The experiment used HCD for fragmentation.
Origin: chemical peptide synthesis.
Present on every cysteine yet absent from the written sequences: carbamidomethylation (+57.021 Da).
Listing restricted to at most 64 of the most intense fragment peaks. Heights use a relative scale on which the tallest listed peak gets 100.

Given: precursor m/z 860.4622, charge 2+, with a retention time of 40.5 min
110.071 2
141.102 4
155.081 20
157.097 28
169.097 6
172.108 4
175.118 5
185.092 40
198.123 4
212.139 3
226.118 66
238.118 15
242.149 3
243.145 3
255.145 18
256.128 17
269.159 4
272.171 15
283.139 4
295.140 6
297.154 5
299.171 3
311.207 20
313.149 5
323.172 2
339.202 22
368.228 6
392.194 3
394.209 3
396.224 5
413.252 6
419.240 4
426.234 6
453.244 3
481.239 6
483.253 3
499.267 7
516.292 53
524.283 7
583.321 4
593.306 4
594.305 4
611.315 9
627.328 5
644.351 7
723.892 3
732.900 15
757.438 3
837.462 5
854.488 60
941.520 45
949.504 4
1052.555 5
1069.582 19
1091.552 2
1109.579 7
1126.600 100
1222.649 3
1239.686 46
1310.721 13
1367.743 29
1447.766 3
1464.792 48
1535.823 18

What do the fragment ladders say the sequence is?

Taking the precursor at m/z 860.4622 with its charge of 2+, we get a neutral mass of 1718.910 Da.

The y series goes from the C-terminus, and its starting value is water plus a proton (19.018):
y1 175.118: +156.100 = R
y2 272.171: +97.053 = P
y3 419.240: +147.069 = F
y4 516.292: +97.052 = P
y5 644.351: +128.059 = Q
y6 757.438: +113.087 = L/I
y7 854.488: +97.050 = P
y8 941.520: +87.032 = S
y9 1069.582: +128.062 = Q
y10 1126.600: +57.018 = G
y11 1239.686: +113.086 = L/I
y12 1310.721: +71.035 = A
y13 1367.743: +57.022 = G
y14 1464.792: +97.049 = P
y15 1535.823: +71.031 = A
From the final y ion to the full peptide (MH+): 184.09 = maybe P + S; order not shown

b series (read from the N-terminus; start 1.007, a proton):
b2 185.092: +184.085 = maybe P + S; order not shown
b3 256.128: +71.036 = A
b ion 481.239: +225.111 = maybe P + Q; order not shown

Sequence with mass gaps: <gap 184.085>APGALGQSPLQPFPR. Each L may be isoleucine.

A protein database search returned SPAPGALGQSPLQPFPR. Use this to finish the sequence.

184.085 = SP (calculated 184.085)
Its calculated mass is 1718.910 Da, and the precursor gives 1718.910.

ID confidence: 99%
Matched peaks:
| m/z | ion |
|---|---|
| 141.10 | int PA-CO |
| 155.08 | int PG |
| 157.10 | a2 |
| 169.10 | int PA |
| 175.12 | y1 |
| 185.09 | b2 |
| 198.12 | int QP-CO |
| 226.12 | int QP |
| 238.12 | b3-H2O |
| 242.15 | int LQ |
| 255.15 | y2-NH3 |
| 256.13 | b3 |
| 272.17 | y2 |
| 295.14 | int QSP-H2O |
| 297.15 | int APGA |
| 299.17 | int LGQ |
| 313.15 | int QSP |
| 323.17 | int PAPG |
| 339.20 | int PLQ |
| 392.19 | b5-H2O |
| 394.21 | int PAPGA |
| 396.22 | int PGALG |
| 419.24 | y3 |
| 426.23 | int QSPL |
| 453.24 | a6 |
| 481.24 | b6 |
| 499.27 | y4-NH3 |
| 516.29 | y4 |
| 524.28 | int PGALGQ |
| 583.32 | int PLQPF |
| 627.33 | y5-NH3 |
| 644.35 | y5 |
| 723.89 | y14-H2O^2+ |
| 732.90 | y14^2+ |
| 757.44 | y6 |
| 837.46 | y7-NH3 |
| 854.49 | y7 |
| 941.52 | y8 |
| 1052.56 | y9-NH3 |
| 1069.58 | y9 |
| 1109.58 | y10-NH3 |
| 1126.60 | y10 |
| 1222.65 | y11-NH3 |
| 1239.69 | y11 |
| 1310.72 | y12 |
| 1367.74 | y13 |
| 1447.77 | y14-NH3 |
| 1464.79 | y14 |
| 1535.82 | y15 |